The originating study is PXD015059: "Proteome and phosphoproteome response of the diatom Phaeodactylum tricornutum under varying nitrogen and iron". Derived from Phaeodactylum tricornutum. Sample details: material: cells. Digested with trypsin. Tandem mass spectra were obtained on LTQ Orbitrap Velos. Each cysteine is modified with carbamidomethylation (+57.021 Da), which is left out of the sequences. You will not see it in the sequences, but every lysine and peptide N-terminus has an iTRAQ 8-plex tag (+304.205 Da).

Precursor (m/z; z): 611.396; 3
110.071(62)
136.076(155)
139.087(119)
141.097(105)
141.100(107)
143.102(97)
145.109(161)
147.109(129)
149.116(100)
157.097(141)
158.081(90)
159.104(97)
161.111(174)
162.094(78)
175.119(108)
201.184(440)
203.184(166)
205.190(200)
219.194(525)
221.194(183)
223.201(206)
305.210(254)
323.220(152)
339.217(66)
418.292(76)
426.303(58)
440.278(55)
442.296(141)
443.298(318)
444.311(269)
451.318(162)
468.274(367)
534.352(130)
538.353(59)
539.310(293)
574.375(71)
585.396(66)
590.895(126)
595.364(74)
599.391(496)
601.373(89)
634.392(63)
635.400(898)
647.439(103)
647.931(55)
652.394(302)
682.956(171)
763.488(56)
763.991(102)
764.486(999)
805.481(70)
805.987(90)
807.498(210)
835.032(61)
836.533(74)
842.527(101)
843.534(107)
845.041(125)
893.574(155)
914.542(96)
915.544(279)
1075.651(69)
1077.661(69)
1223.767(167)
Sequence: YAILKPSK
Match probability: 99%
Modified residues: only the fixed ones | Molecular formula: C65[13C]21H146N19[15N]3O20 | Monoisotopic mass: 1831.1699 Da | Intensity explained: 32% | Protein: peptidylprolyl isomerase (PTTT1_LOCUS37537, A0A8J9X628)
Peak identities: 136.076 immonium Y | 305.210 tag ion | 440.278 a1+ | 451.318 y1+ | 468.274 b1+ | 534.352 y4++ | 538.353 y2+ | 539.310 b2+ | 590.895 y5++ | 599.391 b5++ | 635.400 y3+ | 647.439 y6++ | 652.394 b3+ | 682.956 y7++